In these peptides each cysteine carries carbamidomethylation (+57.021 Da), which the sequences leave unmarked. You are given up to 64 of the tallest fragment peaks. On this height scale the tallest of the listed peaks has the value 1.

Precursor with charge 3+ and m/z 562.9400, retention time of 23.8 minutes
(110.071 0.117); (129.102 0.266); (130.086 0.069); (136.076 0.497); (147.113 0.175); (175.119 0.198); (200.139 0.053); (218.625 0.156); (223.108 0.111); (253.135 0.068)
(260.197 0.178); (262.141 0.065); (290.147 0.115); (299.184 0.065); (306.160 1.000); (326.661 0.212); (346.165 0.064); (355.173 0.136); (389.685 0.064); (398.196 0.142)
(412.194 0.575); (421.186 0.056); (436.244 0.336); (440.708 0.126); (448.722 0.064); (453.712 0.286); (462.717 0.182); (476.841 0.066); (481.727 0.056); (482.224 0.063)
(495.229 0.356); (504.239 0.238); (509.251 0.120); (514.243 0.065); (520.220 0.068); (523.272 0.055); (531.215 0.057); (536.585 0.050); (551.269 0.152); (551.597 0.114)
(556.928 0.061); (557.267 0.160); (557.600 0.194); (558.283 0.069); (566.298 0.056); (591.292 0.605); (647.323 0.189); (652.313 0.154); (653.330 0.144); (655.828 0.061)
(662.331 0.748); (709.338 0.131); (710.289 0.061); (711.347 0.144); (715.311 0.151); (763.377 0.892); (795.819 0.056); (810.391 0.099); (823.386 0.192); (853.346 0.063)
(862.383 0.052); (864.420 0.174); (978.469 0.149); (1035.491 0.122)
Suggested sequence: RAAHSEGNTTAGLDMR
Posterior probability: 0.99
Could also be: none close
Elemental formula: C66H111N25O25S | From protein: T-complex protein 1 subunit beta (CCT2, P78371) | Location: 466-481 | Species: Homo sapiens | Order taken from the database: R1-A3, G12-L13
Fragment ions:
(110.071 0.117) imm(H); (129.102 0.266) none; (130.086 0.069) none; (136.076 0.497) none; (147.113 0.175) none; (175.119 0.198) y(1); (200.139 0.053) none; (218.625 0.156) b(4)^2+; (223.108 0.111) none; (253.135 0.068) b(5)-H2O^2+
(260.197 0.178) none; (262.141 0.065) b(5)^2+; (290.147 0.115) none; (299.184 0.065) b(3); (306.160 1.000) y(2); (326.661 0.212) b(6)^2+; (346.165 0.064) b(7)-H2O^2+; (355.173 0.136) b(7)^2+; (389.685 0.064) none; (398.196 0.142) none
(412.194 0.575) b(8)^2+; (421.186 0.056) y(3); (436.244 0.336) b(4); (440.708 0.126) none; (448.722 0.064) none; (453.712 0.286) b(9)-H2O^2+; (462.717 0.182) b(9)^2+; (476.841 0.066) none; (481.727 0.056) none; (482.224 0.063) none
(495.229 0.356) none; (504.239 0.238) b(10)-H2O^2+; (509.251 0.120) none; (514.243 0.065) none; (520.220 0.068) none; (523.272 0.055) b(5); (531.215 0.057) none; (536.585 0.050) none; (551.269 0.152) none; (551.597 0.114) none
(556.928 0.061) prec-H2O^3+; (557.267 0.160) prec-NH3^3+; (557.600 0.194) prec-NH3^3+ iso1; (558.283 0.069) none; (566.298 0.056) none; (591.292 0.605) y(5); (647.323 0.189) none; (652.313 0.154) b(6); (653.330 0.144) none; (655.828 0.061) none
(662.331 0.748) y(6); (709.338 0.131) b(7); (710.289 0.061) none; (711.347 0.144) none; (715.311 0.151) none; (763.377 0.892) y(7); (795.819 0.056) none; (810.391 0.099) none; (823.386 0.192) b(8); (853.346 0.063) none
(862.383 0.052) none; (864.420 0.174) y(8); (978.469 0.149) y(9); (1035.491 0.122) y(10)

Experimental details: The biological source of the sample is Homo sapiens. Fragmentation method: HCD.